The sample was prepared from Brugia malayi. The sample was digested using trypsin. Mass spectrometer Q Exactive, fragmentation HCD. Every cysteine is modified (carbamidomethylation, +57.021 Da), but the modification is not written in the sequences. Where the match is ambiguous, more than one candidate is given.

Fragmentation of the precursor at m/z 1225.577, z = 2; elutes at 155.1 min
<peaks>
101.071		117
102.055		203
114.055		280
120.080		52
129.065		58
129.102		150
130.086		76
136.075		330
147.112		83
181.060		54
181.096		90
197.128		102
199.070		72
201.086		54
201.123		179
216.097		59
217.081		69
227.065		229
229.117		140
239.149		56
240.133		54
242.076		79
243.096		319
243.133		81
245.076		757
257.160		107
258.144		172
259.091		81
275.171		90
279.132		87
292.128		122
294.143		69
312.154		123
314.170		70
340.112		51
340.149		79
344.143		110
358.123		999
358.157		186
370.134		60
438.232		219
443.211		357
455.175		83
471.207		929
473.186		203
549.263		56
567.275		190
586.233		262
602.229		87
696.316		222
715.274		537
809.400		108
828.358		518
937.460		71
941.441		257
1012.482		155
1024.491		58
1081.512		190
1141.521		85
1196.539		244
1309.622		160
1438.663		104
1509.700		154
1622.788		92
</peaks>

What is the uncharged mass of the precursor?
2449.139 Da = 2 × (m/z − 1.00728).

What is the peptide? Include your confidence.
#1 [Acetyl]-AEDIDEILAEIDGSQIEEYQK: 99%

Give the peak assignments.
147.112	y1
275.171	y2
438.232	y3
567.275	y4
696.316	y5
809.400	y6
937.460	y7
1024.491	y8
1081.512	y9
1196.539	y10
1309.622	y11
1438.663	y12
1509.700	y13
1622.788	y14
114.055	b1
243.096	b2
358.123	b3
471.207	b4
586.233	b5
715.274	b6
828.358	b7
941.441	b8
1012.482	b9
1141.521	b10
129.102	y1-H2O
130.086	y1-NH3
257.160	y2-H2O
258.144	y2-NH3
549.263	y4-H2O
340.112	b3-H2O
443.211	a4
201.086	int. AE
201.123	int. DI-CO
216.097	int. SQ
217.081	int. ED-CO
227.065	int. ED-H2O
229.117	int. DI
243.133	int. EI
245.076	int. ED
259.091	int. EE
292.128	int. YQ
314.170	int. LAE
340.149	int. EDI-H2O
344.143	int. DID
358.157	int. EDI
473.186	int. EDID
101.071	imm. Q
102.055	imm. E
136.075	imm. Y